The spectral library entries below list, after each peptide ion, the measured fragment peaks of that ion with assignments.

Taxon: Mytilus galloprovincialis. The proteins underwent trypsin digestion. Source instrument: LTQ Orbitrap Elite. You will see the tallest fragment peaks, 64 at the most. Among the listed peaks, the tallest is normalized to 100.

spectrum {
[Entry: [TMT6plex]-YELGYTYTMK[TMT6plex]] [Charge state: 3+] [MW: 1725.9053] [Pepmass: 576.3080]
104.053  2 "immonium M",
107.049  2,
119.049  4,
136.075  100 "immonium Y",
157.097  2,
173.149  2,
187.090  2,
193.097  3,
202.086  3,
215.085  2,
230.081  2,
230.169  34 "cleaved tag",
237.123  11 "internal YT-CO",
247.108  3 "internal YT-H2O",
253.241  23,
253.253  20,
255.248  19,
257.254  16,
257.267  16,
259.261  18,
259.274  28,
265.118  3 "internal YT",
330.270  2,
342.170  2,
348.153  2,
365.237  7 "a1",
375.273  2,
376.275  33 "y1",
383.196  4,
393.232  14 "b1",
403.197  1,
494.280  13 "a2",
507.315  25 "y2",
522.274  54 "b2",
607.363  6 "a3",
608.363  33 "y3",
618.347  12,
635.359  26 "b3",
658.679  2,
664.385  4 "a4",
670.581  2,
692.380  76 "b4",
751.471  2,
753.413  10 "y4-H2O",
771.424  4 "y4",
782.063  1,
797.062  2,
810.731  2,
810.963  2,
827.448  23 "a5",
854.465  4 "y5-H2O",
855.443  20 "b5",
915.148  2,
928.491  3 "a6",
938.476  9 "b6-H2O",
956.485  3 "b6",
963.500  2,
1015.429  2,
1134.468  2,
1203.583  3,
1312.612  2,
1387.436  2,
1516.455  2,
1555.178  3
}
Assignment confidence: 0.99